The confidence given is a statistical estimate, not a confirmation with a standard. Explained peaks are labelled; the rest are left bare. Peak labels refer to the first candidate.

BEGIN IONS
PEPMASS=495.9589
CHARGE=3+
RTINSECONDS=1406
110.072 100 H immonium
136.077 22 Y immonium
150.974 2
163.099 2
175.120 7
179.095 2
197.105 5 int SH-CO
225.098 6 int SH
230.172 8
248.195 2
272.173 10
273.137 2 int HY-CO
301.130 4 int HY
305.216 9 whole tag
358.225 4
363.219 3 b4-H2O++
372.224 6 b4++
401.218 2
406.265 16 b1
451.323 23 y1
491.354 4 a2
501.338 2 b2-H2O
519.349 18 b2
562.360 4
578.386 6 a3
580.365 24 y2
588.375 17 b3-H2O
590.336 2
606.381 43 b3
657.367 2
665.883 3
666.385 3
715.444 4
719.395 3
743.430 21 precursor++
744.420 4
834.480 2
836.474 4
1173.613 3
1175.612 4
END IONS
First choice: (+304.21)-TISHYEK(+304.21) [99%]
Modifications: a TMTpro tag on the N-terminus and a TMTpro tag on K7
Elemental formula: C55[13C]14H110N12[15N]4O19
Theoretical neutral mass: 1484.8484 Da
Intensity explained: 81%
Source protein: Sialin (Slc17a5, Q8BN82)
Protein positions: 257-263
Species: Mus musculus
Observed mass: 1484.855 Da
Order not fixed by the main ion series: none

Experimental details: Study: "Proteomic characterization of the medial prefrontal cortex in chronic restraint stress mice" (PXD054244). The sample originates from Mus musculus. The protease used was trypsin. The mass spectrometer used for acquisition was Orbitrap Fusion Lumos.